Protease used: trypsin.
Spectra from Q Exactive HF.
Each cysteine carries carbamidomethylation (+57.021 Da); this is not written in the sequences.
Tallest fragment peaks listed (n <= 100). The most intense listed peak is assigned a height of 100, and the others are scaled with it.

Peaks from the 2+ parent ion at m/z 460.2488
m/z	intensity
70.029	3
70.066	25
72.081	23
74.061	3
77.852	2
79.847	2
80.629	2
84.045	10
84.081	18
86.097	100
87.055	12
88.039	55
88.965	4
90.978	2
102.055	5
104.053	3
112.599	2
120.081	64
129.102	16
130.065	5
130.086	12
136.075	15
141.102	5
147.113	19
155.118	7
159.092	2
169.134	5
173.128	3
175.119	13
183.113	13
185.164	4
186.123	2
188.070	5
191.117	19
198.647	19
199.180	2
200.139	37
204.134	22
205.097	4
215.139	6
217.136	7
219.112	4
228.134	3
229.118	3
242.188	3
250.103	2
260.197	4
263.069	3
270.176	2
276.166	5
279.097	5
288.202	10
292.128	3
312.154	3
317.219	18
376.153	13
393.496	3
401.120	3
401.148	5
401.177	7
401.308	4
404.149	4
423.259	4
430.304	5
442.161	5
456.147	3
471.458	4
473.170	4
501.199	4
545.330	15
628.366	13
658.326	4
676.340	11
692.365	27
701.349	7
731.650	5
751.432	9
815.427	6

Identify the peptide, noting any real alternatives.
{"NLM[Oxidation]DILGK": "secure, 99%"}

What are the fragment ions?
imm K-NH3 84.081; imm L/I 86.097; a1 87.055; imm D 88.039; imm M 104.053; y1-H2O 129.102; y1-NH3 130.086; y1 147.113; y2-H2O 186.123; a2 200.139; y2 204.134; b2 228.134; y3 317.219; int(LM[Oxidation]D) 376.153; y4 430.304; b4-NH3 473.170; y5 545.330; y6-CH4SO 628.366; y6 692.365

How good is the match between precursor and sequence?
The calculated m/z is 460.2495, so the error is -1.5 ppm.